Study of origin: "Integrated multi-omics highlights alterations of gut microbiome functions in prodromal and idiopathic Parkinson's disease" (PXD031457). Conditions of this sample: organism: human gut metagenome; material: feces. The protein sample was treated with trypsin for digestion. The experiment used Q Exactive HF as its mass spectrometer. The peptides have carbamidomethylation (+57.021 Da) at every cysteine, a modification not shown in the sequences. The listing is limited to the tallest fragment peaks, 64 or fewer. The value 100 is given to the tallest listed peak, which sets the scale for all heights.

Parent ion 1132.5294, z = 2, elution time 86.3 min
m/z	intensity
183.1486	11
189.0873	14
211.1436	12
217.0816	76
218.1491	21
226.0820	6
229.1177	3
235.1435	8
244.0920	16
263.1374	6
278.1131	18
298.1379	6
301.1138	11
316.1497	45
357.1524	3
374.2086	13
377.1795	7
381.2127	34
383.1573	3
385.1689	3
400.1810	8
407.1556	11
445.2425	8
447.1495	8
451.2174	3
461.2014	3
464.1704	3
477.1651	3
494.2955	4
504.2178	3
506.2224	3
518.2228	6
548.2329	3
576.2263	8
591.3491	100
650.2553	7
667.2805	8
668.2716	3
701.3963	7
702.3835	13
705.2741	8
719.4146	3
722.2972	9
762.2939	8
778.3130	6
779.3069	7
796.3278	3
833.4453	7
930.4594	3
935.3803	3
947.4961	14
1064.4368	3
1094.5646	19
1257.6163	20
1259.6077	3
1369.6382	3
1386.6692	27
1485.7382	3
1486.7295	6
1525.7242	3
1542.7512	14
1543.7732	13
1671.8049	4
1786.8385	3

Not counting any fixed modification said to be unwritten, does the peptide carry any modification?
No.

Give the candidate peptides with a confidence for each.
* SEVYNEGVEYFNNQPIYAK (99%)

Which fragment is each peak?
591.3491 y5
217.0816 b2
316.1497 b3
381.2127 y3
1386.6692 y11
218.1491 y2
1257.6163 y10
1094.5646 y9
278.1131 int YN
244.0920 int NE
189.0873 a2
947.4961 y8
1542.7512 y13
1543.7732 y13 isotope
374.2086 int PIY
702.3835 y6-NH3
211.1436 int PI
301.1138 int NEG
183.1486 int PI-CO
407.1556 int YNE
722.2972 b6
762.2939 b7-NH3
445.2425 int PIYA
705.2741 b6-NH3
235.1435 int VY-CO
576.2263 b5-NH3
400.1810 int NEGV
833.4453 y7
377.1795 int VYN
779.3069 b7
298.1379 b3-H2O
226.0820 int NE-H2O
263.1374 int VY
1671.8049 y14
494.2955 y4
229.1177 int EV
504.2178 int FNNQ
357.1524 int NNQ
719.4146 y6
1525.7242 y13-NH3
461.2014 b4-H2O
1485.7382 y12
506.2224 int EVYN
1369.6382 y11-NH3
464.1704 int YNEG
930.4594 y8-NH3